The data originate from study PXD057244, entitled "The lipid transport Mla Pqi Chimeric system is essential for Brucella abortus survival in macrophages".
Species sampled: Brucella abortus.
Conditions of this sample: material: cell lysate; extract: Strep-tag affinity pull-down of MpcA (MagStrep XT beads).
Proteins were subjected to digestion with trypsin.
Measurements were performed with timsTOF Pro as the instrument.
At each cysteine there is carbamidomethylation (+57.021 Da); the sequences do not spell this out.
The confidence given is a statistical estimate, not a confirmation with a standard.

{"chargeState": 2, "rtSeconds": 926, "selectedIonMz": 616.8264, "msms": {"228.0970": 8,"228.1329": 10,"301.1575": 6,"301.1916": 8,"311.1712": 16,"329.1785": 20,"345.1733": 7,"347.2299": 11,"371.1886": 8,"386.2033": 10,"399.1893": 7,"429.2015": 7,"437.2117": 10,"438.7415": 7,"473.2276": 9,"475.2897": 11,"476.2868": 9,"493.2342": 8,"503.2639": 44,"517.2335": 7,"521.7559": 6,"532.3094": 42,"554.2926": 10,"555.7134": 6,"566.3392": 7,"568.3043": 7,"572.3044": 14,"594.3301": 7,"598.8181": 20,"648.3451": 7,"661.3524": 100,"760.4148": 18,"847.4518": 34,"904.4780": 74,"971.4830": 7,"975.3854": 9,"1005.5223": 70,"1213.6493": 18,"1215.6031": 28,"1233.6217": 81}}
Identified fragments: 661.3524 y6, 904.4780 y9, 1005.5223 y10, 503.2639 y10 2+, 532.3094 y5, 847.4518 y8, 329.1785 b4, 760.4148 y7, 311.1712 b4-H2O, 572.3044 b7, 347.2299 y3, 475.2897 y4, 554.2926 b7-H2O, 386.2033 b5, 228.1329 b3
Sequence: AGVTGSVEGQTVK - very strong, 99%
Modified residues: none
Formula: C51H89N15O20
Explained intensity: 61%
Cleavages seen: 8 of 12
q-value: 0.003
Source protein: Large ribosomal subunit protein uL6 (rplF, Q57CS3)
Protein positions: 13-25
Order taken from the database: A1-V3, T11-K13